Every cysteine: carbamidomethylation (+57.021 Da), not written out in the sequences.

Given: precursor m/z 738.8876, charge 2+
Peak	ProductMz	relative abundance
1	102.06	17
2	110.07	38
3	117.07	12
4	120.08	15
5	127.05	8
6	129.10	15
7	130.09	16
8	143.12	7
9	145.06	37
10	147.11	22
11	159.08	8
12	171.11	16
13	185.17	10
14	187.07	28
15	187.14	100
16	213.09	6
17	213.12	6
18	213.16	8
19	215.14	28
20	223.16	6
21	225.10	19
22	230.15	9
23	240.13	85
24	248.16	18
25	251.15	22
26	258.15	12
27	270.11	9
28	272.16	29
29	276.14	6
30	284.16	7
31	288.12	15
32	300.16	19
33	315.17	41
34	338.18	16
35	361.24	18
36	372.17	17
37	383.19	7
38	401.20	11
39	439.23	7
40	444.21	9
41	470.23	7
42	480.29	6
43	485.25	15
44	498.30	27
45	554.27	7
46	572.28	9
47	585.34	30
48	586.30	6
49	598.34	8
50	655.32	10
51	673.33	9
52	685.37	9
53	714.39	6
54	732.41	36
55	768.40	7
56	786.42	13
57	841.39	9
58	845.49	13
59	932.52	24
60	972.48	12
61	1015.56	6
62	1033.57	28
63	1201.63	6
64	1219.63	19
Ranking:
  [Carbamyl]-TLGETSLFSHLTK | 99%
Mods: carbamylation on the N-terminus | Precursor error: -0.9 ppm | Matched intensity: 83% | Cleavages seen: 12 of 12 | Protein: Toll-like receptor 2 (TLR2, O60603) | Position in protein: 138-150 | Protein's organism: Homo sapiens | Order not fixed by the main ion series: none
Fragment ions: 147.11 y1, 248.16 y2, 361.24 y3, 498.30 y4, 585.34 y5, 732.41 y6, 845.49 y7, 932.52 y8, 1033.57 y9, 1219.63 y11, 145.06 b1, 258.15 b2, 315.17 b3, 444.21 b4, 129.10 y1-H2O, 130.09 y1-NH3, 480.29 y4-H2O, 714.39 y6-H2O, 1015.56 y9-H2O, 1201.63 y11-H2O, 240.13 b2-H2O, 117.07 a1, 230.15 a2, 143.12 LG-CO internal, 159.08 GE-CO internal, 171.11 LG internal, 187.07 GE internal, 187.14 LT-CO internal, 215.14 LT internal, 223.16 HL-CO internal, 225.10 SH internal, 251.15 HL internal, 270.11 GET-H2O internal, 288.12 GET internal, 300.16 LGE internal, 338.18 SHL internal, 372.17 FSH internal, 401.20 LGET internal, 439.23 SHLT internal, 485.25 LFSH internal, 102.06 imm(E), 110.07 imm(H), 120.08 imm(F)

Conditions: The sample was sourced from Homo sapiens. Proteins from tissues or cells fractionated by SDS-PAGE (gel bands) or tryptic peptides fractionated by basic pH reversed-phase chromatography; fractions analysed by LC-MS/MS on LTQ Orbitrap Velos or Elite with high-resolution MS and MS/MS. Experimental condition: clinical group: histologically normal; time: adult; material: monocytes; extract: basic reversed-phase peptide fractionation; method: basic reversed-phase fractionation, LTQ Orbitrap Velos; fraction: 15. Proteins were cut into peptides with trypsin. Fragmentation type: HCD.